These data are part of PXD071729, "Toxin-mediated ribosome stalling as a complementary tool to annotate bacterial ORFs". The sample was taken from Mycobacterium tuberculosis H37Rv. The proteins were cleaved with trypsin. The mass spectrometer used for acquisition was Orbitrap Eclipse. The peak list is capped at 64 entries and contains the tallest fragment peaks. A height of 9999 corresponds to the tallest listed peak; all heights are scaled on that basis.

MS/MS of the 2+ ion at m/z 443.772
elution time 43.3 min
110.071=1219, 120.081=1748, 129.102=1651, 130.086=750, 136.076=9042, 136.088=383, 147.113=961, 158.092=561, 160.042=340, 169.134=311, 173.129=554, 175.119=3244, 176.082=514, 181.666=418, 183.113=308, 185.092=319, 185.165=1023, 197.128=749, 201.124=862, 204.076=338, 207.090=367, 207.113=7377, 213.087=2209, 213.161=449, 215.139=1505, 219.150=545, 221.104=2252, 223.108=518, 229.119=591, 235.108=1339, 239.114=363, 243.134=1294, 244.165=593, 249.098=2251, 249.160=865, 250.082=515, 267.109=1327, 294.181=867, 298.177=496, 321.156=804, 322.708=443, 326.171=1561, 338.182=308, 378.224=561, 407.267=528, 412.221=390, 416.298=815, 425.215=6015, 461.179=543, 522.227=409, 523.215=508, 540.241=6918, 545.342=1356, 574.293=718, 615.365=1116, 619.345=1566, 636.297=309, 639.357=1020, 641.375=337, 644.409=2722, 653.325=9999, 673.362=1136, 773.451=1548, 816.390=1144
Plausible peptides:
1. LEVEIKR	high, 90%
Modifications: none
Chemical formula: C39H71N11O12
Monoisotopic mass: 885.5284 Da
Bond coverage: 5 of 6
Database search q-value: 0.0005
Protein: DNA gyrase subunit B (gyrB, P9WG45)
Protein positions: 135-141
Taxon: Mycobacterium tuberculosis
Matched peaks:
- 175.119: y1 +R
- 416.298: y3 +IK
- 545.342: y4 +E
- 644.409: y5 +V
- 322.708: y5++
- 773.451: y6 +E
- 243.134: b2 +LE
- 158.092: y1-NH3
- 378.224: y6-H2O++
- 215.139: a2
Probably co-isolated: AYIDSYR (2+, m/z 444.22): b2 235.108, y2 338.182, y3 425.215, y4 540.241, y5 653.325, y6 816.390